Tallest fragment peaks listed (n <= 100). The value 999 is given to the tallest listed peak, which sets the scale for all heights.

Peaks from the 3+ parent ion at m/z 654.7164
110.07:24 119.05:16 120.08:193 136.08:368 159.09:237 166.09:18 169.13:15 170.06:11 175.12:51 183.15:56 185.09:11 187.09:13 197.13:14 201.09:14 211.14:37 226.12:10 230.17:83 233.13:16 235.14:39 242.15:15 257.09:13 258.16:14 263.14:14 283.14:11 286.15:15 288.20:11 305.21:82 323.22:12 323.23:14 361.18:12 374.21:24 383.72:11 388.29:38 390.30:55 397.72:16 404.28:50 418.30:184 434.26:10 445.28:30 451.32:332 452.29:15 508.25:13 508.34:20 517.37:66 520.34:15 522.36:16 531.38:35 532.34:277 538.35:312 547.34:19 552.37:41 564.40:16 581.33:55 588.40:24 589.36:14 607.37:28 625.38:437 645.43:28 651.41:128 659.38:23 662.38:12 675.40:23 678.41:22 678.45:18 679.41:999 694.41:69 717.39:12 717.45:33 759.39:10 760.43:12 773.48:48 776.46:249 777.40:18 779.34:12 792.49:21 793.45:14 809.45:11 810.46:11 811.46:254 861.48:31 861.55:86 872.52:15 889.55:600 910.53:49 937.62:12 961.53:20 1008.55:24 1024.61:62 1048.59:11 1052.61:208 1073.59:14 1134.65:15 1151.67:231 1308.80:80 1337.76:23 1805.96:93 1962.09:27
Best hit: [TMTpro]-INFPIYVWSSK[TMTpro], high
Mods: a TMTpro tag on the N-terminus and a TMTpro tag on K11; Calculated mass: 1961.1272 Da; Precursor error: +0.1 ppm; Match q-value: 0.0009; Protein: Endoplasmin (Hsp90b1, P08113); Position in protein: 275-285; Neutral mass: 1961.127 Da; Cleavage: one end was not made by the enzyme; Order not fixed by the main ion series: none
Identified fragments: 120.08 = imm(F), 136.08 = imm(Y), 159.09 = imm(W), 183.15 = internal PI-CO, 211.14 = internal PI, 235.14 = internal YV-CO, 258.16 = internal VW-CO, 263.14 = internal YV, 286.15 = internal VW, 305.21 = whole tag, 374.21 = internal PIY, 390.30 = a1, 397.72 = y4-NH3²⁺, 418.30 = b1, 451.32 = y1, 520.34 = y2-H2O, 532.34 = b2, 538.35 = y2, 607.37 = y3-H2O, 625.38 = y3, 651.41 = a3, 662.38 = b3-NH3, 679.41 = b3, 776.46 = b4, 793.45 = y4-H2O, 811.46 = y4, 861.55 = a5, 872.52 = b5-NH3, 889.55 = b5, 910.53 = y5, 1024.61 = a6, 1052.61 = b6, 1073.59 = y6, 1134.65 = b7-NH3, 1151.67 = b7, 1337.76 = b8

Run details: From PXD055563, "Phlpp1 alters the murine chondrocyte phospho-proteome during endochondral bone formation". The sample is from Mus musculus. Conditions of this sample: material: chondrocytes; extract: total protein (unenriched); fraction: 05. The sample was digested using trypsin. The instrument in this experiment was Orbitrap Fusion Lumos.